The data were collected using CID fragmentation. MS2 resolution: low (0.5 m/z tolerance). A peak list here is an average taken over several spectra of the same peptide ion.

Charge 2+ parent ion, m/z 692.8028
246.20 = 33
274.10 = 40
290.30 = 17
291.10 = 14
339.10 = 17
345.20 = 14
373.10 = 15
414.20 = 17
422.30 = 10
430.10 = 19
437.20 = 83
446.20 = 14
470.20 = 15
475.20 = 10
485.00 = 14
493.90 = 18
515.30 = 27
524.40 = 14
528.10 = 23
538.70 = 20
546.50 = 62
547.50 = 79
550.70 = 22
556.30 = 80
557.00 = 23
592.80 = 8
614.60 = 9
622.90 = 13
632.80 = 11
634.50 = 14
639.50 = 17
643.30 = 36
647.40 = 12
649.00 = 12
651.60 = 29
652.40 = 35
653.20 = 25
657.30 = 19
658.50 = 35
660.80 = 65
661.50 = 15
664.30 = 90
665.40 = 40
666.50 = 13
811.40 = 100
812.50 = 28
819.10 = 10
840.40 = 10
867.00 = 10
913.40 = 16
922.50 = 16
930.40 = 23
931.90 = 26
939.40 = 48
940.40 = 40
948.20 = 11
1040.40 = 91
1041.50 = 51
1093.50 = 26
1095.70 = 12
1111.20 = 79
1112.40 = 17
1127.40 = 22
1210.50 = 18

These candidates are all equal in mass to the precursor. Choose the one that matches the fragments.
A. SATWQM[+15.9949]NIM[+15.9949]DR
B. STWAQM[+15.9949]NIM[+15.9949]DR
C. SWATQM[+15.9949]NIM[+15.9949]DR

C

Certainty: 0.99
Explained peaks:
a2: 246.20
b2: 274.10
b3: 345.20
y3: 437.20
b4: 446.20
y7^2+: 470.20
y9^2+ or b5-H2O: 556.30
y5: 664.30
y5 13C: 665.40
y6: 811.40
y6 13C: 812.50
b8-H2O: 930.40
y7: 939.40
y8: 1040.40
y8 13C: 1041.50
y9-H2O: 1093.50
b10: 1210.50